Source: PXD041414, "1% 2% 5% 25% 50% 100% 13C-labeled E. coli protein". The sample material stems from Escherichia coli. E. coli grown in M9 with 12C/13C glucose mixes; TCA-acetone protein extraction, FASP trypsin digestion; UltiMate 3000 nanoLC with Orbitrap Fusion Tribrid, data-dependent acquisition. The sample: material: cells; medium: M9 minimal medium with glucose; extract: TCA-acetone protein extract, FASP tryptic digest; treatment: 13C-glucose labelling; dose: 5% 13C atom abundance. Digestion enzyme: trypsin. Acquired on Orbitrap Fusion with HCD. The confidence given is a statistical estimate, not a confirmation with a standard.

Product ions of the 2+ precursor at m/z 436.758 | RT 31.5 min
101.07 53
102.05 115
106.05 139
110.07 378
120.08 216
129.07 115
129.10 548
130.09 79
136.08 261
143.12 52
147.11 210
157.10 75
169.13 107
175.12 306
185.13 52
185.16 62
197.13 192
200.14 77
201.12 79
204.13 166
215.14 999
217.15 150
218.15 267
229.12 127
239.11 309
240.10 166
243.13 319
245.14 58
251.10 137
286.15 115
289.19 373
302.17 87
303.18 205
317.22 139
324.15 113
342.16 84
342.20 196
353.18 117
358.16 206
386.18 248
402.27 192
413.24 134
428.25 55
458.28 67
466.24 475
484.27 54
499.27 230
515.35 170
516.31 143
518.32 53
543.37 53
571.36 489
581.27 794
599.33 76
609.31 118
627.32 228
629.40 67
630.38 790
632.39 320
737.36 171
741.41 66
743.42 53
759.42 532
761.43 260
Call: LEDLLAAK (prob. 99%)
Molecular formula: C39H69N9O13 | Bonds covered: 7 of 7 | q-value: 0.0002 | Order not fixed by the main ion series: none
Annotated peaks: y1 +K (147.11); y2 +A (218.15); y3 +A (289.19); y4 +L (402.27); y5 +L (515.35); y6 +D (630.38); y7 +E (759.42); b2 +LE (243.13); b3 +D (358.16); y1-H2O (129.10); y1-NH3 (130.09); y2-H2O (200.14); y2-NH3 (201.12); y7-H2O (741.41); a2 (215.14); int(DLL) (342.20); int(DLLA) (413.24); immonium E (102.05)